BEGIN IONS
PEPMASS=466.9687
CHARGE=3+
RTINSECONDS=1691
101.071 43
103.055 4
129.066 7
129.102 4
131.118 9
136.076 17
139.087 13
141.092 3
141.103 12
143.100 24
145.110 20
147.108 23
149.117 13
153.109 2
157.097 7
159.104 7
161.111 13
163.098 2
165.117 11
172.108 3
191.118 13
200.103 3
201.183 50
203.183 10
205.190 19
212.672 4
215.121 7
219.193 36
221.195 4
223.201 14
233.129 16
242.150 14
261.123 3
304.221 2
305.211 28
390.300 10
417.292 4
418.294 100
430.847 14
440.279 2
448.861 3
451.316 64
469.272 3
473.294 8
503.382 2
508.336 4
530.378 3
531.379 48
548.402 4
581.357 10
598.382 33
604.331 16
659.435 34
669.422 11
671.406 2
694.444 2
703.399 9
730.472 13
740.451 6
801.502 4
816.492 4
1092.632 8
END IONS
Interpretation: (+304.21)-LLQAAFK(+304.21) (confident, 99%)
Chemical formula: C52[13C]14H111N15[15N]2O15; Theoretical neutral mass: 1397.8856 Da; Matched intensity: 46%; Cleavages seen: 6 of 6; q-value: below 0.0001
Labelled peaks: {"451.316": "y1", "598.382": "y2", "669.422": "y3", "740.451": "y4", "418.294": "b1", "531.379": "b2", "659.435": "b3", "730.472": "b4", "801.502": "b5", "581.357": "y2-17", "390.300": "a1", "503.382": "a2", "101.071": "immonium Q", "305.211": "intact tag"}

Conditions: The specimen is from Acanthochromis polyacanthus. Sample conditions: material: whole brain; time: juvenile, 5 weeks old; extract: protein, tryptic peptides, SCX fractionated; mixed channels: control and elevated CO2 (short-term, long-term, inter-generational) for sensitive and tolerant parental phenotypes. The protease used was trypsin. Measured on Q Exactive HF.